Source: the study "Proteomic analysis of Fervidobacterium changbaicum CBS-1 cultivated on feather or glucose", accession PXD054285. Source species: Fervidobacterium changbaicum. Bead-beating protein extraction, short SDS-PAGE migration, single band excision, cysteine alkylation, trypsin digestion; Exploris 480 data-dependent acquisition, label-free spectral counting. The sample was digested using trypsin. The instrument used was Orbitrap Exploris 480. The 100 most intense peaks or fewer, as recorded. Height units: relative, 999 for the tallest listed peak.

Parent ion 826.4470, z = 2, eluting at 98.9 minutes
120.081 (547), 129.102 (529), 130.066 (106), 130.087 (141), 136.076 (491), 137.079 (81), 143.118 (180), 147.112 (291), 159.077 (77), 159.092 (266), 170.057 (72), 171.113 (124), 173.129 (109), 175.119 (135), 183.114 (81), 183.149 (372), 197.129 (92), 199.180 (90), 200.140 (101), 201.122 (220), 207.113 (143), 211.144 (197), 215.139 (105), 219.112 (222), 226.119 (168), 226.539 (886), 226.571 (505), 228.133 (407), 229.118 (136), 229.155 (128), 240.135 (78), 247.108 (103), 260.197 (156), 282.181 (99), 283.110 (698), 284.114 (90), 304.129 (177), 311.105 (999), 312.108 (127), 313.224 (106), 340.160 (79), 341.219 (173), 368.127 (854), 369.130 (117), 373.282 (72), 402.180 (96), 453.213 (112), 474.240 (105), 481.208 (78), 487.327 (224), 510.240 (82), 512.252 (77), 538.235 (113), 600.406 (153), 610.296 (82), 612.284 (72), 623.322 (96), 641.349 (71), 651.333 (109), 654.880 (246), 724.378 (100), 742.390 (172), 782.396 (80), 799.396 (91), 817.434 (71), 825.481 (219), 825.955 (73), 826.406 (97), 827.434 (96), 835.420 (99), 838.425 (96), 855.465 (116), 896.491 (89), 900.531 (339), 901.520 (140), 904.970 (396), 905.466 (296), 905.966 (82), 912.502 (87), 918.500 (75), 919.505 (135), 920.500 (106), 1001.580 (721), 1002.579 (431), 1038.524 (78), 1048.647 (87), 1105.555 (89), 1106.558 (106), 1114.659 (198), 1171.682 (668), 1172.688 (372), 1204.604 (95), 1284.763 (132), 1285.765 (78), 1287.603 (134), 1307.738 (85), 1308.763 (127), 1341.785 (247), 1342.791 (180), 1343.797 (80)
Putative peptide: M[Oxidation]YGLGITGGWINLIK
Chance of being right: 99%
Modified residues: oxidation on M1
Elemental formula: C77H122N18O20S
Calculated monoisotopic mass: 1650.8803 Da
Error: -0.5 ppm
Matched intensity: 52%
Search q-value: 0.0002
Source protein: YeeE/YedE family protein (CBS1_01885, A0ABX5QQ89)
Taxon: Fervidobacterium changbaicum
Measured neutral mass: 1650.879 Da
Order not fixed by the main ion series: M1-Y2, G8-W10
Peak identities:
311.11 b2+
368.13 b3+
1001.58 y9+
283.11 a2+
1171.68 y11+
129.10 y1-H2O+
136.08 Imm-Y
1002.58 y9+ isotope
228.13 int. GLG
1172.69 y11+ isotope
900.53 y8+
147.11 y1+
159.09 Imm-W
1341.79 y13+
487.33 y4+
1114.66 y10+
1342.79 y13+ isotope
304.13 b3-CH4SO+
341.22 int. INL
260.20 y2+
600.41 y5+
130.09 y1-NH3+
1284.76 y12+
312.11 b2+ isotope
369.13 b3+ isotope
538.24 b5+
453.21 a4+
247.11 b2-CH4SO+
402.18 int. TGGW
284.11 a2+ isotope
510.24 a5+
137.08 Imm-Y isotope
1343.80 y13+ 2nd isotope
1285.77 y12+ isotope
481.21 b4+
373.28 y3+
817.43 precursor-H2O++